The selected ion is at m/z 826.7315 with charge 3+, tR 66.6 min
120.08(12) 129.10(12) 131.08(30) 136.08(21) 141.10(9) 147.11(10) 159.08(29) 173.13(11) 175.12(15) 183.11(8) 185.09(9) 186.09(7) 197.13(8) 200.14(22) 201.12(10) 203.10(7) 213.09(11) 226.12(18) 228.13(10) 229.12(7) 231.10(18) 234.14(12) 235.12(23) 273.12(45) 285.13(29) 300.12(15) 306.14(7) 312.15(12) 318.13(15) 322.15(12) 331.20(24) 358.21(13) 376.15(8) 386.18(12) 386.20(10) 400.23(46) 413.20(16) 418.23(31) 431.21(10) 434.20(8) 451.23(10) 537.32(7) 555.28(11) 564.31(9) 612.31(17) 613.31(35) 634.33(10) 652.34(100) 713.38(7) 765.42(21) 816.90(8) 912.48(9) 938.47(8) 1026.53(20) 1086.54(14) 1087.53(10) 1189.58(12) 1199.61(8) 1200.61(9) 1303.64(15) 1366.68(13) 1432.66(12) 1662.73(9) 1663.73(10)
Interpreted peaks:
* 147.11 = y1 +K
* 234.14 = y2 +S
* 331.20 = y3 +P
* 418.23 = y4 +S
* 555.28 = y5 +H
* 652.34 = y6 +P
* 765.42 = y7 +L
* 1026.53 = y9 +NF
* 1303.64 = y11 +NY
* 159.08 = b2 +SA
* 273.12 = b3 +N
* 386.20 = b4 +L
* 129.10 = y1-H2O
* 634.33 = y6-H2O
* 131.08 = a2
* 358.21 = a4
* 173.13 = int(SI-CO)
* 183.11 = int(SI-H2O)
* 185.09 = int(SP)
* 186.09 = int(AN)
* 200.14 = int(NL-CO)
* 201.12 = int(SI)
* 203.10 = int(TE-CO)
* 213.09 = int(TE-H2O)
* 228.13 = int(NL)
* 231.10 = int(TE)
* 235.12 = int(PH)
* 300.12 = int(TES-H2O)
* 318.13 = int(TES)
* 322.15 = int(PHS)
* 431.21 = int(LTES)
* 120.08 = immonium F
* 136.08 = immonium Y
Peptide candidates:
- SANLTESITEENYNFLPHSPSK [0.99]
Modified residues: none
Calculated monoisotopic mass: 2477.1710 Da
Species: Homo sapiens
Neutral mass: 2477.173 Da
Order taken from the database: S1-A2, T5-E11, N12-Y13, N14-F15

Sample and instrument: Species sampled: Homo sapiens. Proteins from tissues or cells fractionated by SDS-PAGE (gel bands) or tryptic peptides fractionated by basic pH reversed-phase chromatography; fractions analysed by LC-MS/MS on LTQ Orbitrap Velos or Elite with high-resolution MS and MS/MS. Tandem mass spectra were obtained by HCD.